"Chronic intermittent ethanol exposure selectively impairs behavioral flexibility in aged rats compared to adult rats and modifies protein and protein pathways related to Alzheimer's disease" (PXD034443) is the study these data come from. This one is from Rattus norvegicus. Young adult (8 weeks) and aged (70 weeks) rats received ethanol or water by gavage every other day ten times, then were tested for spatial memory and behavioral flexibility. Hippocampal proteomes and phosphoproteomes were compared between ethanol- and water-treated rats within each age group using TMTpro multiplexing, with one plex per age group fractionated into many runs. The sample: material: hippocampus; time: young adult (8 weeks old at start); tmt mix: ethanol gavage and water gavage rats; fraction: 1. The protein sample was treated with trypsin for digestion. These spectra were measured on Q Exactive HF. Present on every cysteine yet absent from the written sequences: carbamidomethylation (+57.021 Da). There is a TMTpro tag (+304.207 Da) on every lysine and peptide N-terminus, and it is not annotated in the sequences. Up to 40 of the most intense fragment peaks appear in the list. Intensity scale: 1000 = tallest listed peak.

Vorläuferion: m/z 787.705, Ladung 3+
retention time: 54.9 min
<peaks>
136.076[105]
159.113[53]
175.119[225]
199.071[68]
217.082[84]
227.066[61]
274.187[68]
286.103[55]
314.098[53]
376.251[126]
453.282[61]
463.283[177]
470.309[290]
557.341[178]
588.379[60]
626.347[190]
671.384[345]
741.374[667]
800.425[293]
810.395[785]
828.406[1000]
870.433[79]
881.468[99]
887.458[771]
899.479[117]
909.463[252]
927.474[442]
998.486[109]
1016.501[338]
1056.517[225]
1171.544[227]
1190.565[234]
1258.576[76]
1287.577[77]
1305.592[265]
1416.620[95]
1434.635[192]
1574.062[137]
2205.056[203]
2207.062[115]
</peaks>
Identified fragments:
136.08,Y immonium
175.12,y1+
199.07,internal-SE-H2O
217.08,internal-SE
274.19,y2+
376.25,b1+
453.28,y4-NH3+
463.28,b2+
470.31,y4+
557.34,y5+
626.35,b3+
671.38,y6+
741.37,b4+
800.43,y7+
810.40,b5-H2O+
828.41,b5+
870.43,y8-NH3+
887.46,y8+
899.48,a6+
909.46,b6-H2O+
927.47,b6+
998.49,y9-H2O+
1016.50,y9+
1056.52,b7+
1171.54,b8+
1190.57,y11+
1258.58,b9+
1287.58,y12-H2O+
1305.59,y12+
1416.62,y13-H2O+
1434.64,y13+
Best hit: ASYDSVEDSSESENSPVVR, probability 0.99
Formula: C91[13C]7H154N24[15N]2O41; Monoisotopic mass: 2360.0940 Da; Protein match: Protein piccolo (Pclo, Q9JKS6); Location: 1455-1473; Organism: Rattus norvegicus; Measured neutral mass: 2360.093 Da; Order taken from the database: P16-V17